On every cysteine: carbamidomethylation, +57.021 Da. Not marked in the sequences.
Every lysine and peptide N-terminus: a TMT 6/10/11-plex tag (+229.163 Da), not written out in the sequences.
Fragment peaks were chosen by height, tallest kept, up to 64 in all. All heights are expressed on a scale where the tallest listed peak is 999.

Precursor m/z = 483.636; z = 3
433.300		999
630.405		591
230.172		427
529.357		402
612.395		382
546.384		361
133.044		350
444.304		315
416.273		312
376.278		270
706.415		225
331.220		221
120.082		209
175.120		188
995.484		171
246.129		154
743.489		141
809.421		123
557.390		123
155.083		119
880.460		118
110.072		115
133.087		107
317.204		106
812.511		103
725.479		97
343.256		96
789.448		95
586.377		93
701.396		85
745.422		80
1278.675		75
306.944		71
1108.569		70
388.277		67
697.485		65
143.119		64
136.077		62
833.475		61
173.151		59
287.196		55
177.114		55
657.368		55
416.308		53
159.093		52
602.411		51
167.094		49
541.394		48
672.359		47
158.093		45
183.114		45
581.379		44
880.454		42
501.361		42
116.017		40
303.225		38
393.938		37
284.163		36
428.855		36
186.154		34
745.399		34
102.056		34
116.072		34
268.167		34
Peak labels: 376.278 -> y1+ +K; 433.300 -> y2+ +G; 546.384 -> y3+ +L; 706.415 -> y4+ +C; 317.204 -> b1+ +S; 416.273 -> b2+ +V; 529.357 -> b3+ +L; 630.405 -> b4+ +T; 743.489 -> b5+ +I; 612.395 -> b4-H2O+; 725.479 -> b5-H2O+; 388.277 -> a2+; 501.361 -> a3+; 602.411 -> a4+; 133.044 -> Imm-C(cam); 230.172 -> cleaved tag
Call: SVLTICLGK
ID confidence: 99%
Mods: only the fixed ones; Share of listed intensity explained: 55%; Cleavages seen: 8 of 8; Observed mass: 1447.886 Da; Residues whose order the peaks leave open: none

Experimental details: Sample species: Cupriavidus necator H16. Experimental condition: strain: H16; material: cells. Protease used: trypsin. Acquisition instrument: Q Exactive. Processing: isotope clusters collapsed and converted to charge 1; other peaks left as measured.